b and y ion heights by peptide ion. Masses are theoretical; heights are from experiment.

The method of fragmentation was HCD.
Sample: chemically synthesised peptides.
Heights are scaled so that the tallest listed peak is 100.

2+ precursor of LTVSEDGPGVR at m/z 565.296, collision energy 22
175.12[9] y1
215.14[71] b2
274.19[1] y2
314.21[5] b3
331.21[1] y3
365.18[1] y7^2
401.24[11] b4
408.70[2] y8^2
428.26[11] y4
458.23[62] y9^2
485.28[28] y5
508.75[20] y10^2
530.28[6] b5
600.31[38] y6
645.31[10] b6
702.33[1] b7
729.35[28] y7
799.38[1] b8
816.38[100] y8
856.40[1] b9
915.45[76] y9
955.47[2] b10
1016.50[11] y10

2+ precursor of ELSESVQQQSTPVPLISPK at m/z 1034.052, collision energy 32
147.11[7] y1
243.13[6] b2
244.17[26] y2
330.17[8] b3
331.20[63] y3
444.28[11] y4
459.21[4] b4
546.24[5] b5
645.31[4] b6
654.42[100] y6
753.49[3] y7
773.37[3] b7
850.54[63] y8
901.43[6] b8
951.59[19] y9
1029.48[4] b9
1038.62[39] y10
1166.68[23] y11
1294.74[21] y12
1422.80[19] y13
1521.86[4] y14
1608.90[5] y15

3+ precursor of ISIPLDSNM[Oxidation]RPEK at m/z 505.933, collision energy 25
147.11[1] y1
201.12[8] b2
276.16[1] y2
314.21[1] b3
373.21[1] y3
411.26[1] b4
496.73[1] y8^2
529.31[1] y4
553.27[2] y9^2
601.80[100] y10^2
658.34[19] y11^2
676.34[1] y5
685.34[1] b12^2
701.85[26] y12^2
790.39[1] y6
877.42[1] y7
992.45[1] y8
1105.53[1] y9
1202.58[1] y10

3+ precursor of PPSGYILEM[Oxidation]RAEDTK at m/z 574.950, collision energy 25
147.11[6] y1
195.11[2] b2
248.16[64] y2
363.19[1] y3
433.71[7] y7^2
502.23[1] b5
554.77[1] y9^2
563.27[2] y5
611.31[2] y10^2
615.31[2] b6
616.31[1] b11^2
680.83[2] b12^2
692.84[2] y11^2
719.37[4] y6
738.35[100] b13^2
764.87[8] y13^2
788.87[5] b14^2
813.40[23] y14^2
857.44[3] b8

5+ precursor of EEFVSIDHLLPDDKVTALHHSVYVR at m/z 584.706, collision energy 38
175.12[39] y1
259.09[19] b2
380.71[38] y6^2
437.25[15] y3
449.24[28] y7^2
505.78[10] y8^2
536.32[23] y4
541.30[13] y9^2
579.64[10] y15^3
591.82[36] y10^2
617.34[7] y16^3
623.35[100] y5
641.36[29] y11^2
705.40[6] y12^2
760.41[74] y6
762.92[8] y13^2
820.43[12] y14^2
868.96[18] y15^2
897.47[42] y7
925.50[14] y16^2
1010.55[11] y8
1081.59[11] y9
1182.64[23] y10
1281.71[5] y11

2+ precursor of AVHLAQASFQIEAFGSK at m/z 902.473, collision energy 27
308.17[100] b3
421.26[61] b4
438.23[15] y4
492.29[47] b5
509.27[17] y5
620.35[34] b6
638.31[20] y6
691.39[27] b7
778.42[18] b8
817.42[84] y15^2
1113.56[27] y10
1184.59[36] y11
1312.65[47] y12
1383.69[72] y13
1496.77[34] y14

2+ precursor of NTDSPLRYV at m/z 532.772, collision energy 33
118.09[4] y1
216.10[35] b2
281.15[6] y2
324.20[15] y5^2
331.12[4] b3
367.71[3] y6^2
418.16[2] b4
437.25[13] y3
550.33[14] y4
647.39[89] y5
734.42[100] y6
784.39[3] b7
849.45[86] y7
947.46[1] b8
950.49[7] y8

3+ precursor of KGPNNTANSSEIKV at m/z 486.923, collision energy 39
118.09[24] y1
186.12[16] b2
199.11[2] b4^2
246.18[100] y2
256.13[9] b5^2
283.18[3] b3
306.66[16] b6^2
359.27[32] y3
397.22[25] b4
488.31[11] y4
511.26[41] b5
575.34[16] y5
612.31[32] b6
662.37[13] y6
683.35[20] b7
776.41[17] y7
797.39[7] b8
847.45[3] y8

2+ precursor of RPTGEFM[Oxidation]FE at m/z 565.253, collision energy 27
148.06[20] y1
254.16[5] b2
295.13[60] y2
344.67[6] b6^2
355.21[2] b3
412.23[1] b4
418.19[51] b7^2
442.16[5] y3
491.73[11] b8^2
541.27[13] b5
589.23[2] y4
688.34[36] b6
835.38[100] b7
876.34[1] y7
982.45[16] b8

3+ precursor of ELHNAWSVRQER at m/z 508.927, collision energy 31
175.12[8] y1
243.13[2] b2
283.14[1] b5^2
294.66[1] y4^2
304.16[1] y2
344.20[1] y5^2
380.19[7] b3
387.71[5] y6^2
432.22[4] y3
480.75[12] y7^2
494.24[1] b4
516.27[32] y8^2
565.27[6] b5
573.29[100] y9^2
588.32[1] y4
611.31[1] b10^2
641.82[49] y10^2
675.83[1] b11^2
687.39[1] y5
698.37[2] y11^2
751.35[1] b6
774.42[1] y6
838.38[1] b7
960.50[1] y7

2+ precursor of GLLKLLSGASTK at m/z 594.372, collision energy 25
147.11[13] y1
171.11[11] b2
248.16[9] y2
284.20[22] b3
335.19[12] y3
406.23[2] y4
412.29[13] b4
452.78[47] y9^2
463.25[16] y5
509.32[61] y10^2
525.38[40] b5
550.28[47] y6
565.86[6] y11^2
638.46[27] b6
663.37[74] y7
725.49[10] b7
776.45[100] y8
782.51[2] b8
853.55[8] b9
904.55[34] y9
940.58[6] b10
1017.63[11] y10
1041.63[8] b11

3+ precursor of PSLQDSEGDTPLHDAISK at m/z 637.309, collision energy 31
147.11[56] y1
185.09[71] b2
234.14[73] y2
267.15[6] y5^2
298.18[23] b3
335.68[22] y6^2
347.23[6] y3
392.22[6] y7^2
418.27[22] y4
426.23[36] b4
440.75[72] y8^2
491.27[100] y9^2
533.29[30] y5
541.26[34] b5
577.30[20] y11^2
628.29[20] b6
641.82[14] y12^2
670.35[49] y6
685.33[37] y13^2
742.85[36] y14^2
746.83[10] b14^2
757.34[12] b7
782.35[17] b15^2
783.44[22] y7
806.88[25] y15^2
838.89[8] b16^2
863.42[31] y16^2
880.49[66] y8
906.93[44] y17^2
929.38[33] b9
981.54[12] y9
1030.43[12] b10
1096.56[9] y10
1153.58[14] y11
1369.66[6] y13

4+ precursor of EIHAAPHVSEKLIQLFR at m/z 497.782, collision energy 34
175.12[26] y1
226.12[5] b4^2
243.13[6] b2
322.19[18] y2
378.69[10] b7^2
380.19[13] b3
435.27[51] y3
457.27[11] y11^3
459.30[11] y7^2
489.62[35] y12^3
513.30[3] y13^3
522.27[14] b5
536.98[8] y14^3
563.33[100] y4
567.34[30] y9^2
582.67[26] y15^3
600.31[4] b11^2
616.87[32] y10^2
619.32[7] b6
656.85[3] b12^2
676.41[53] y5
685.40[12] y11^2
733.93[11] y12^2
756.38[4] b7
769.45[8] y13^2
789.50[34] y6
804.96[9] y14^2
1046.64[3] y8
1133.67[10] y9

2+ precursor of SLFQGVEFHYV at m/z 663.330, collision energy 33
201.12[87] b2
281.15[16] y2
348.19[26] b3
418.21[70] y3
565.28[21] y4
694.32[28] y5
850.41[100] y7
1125.54[30] y9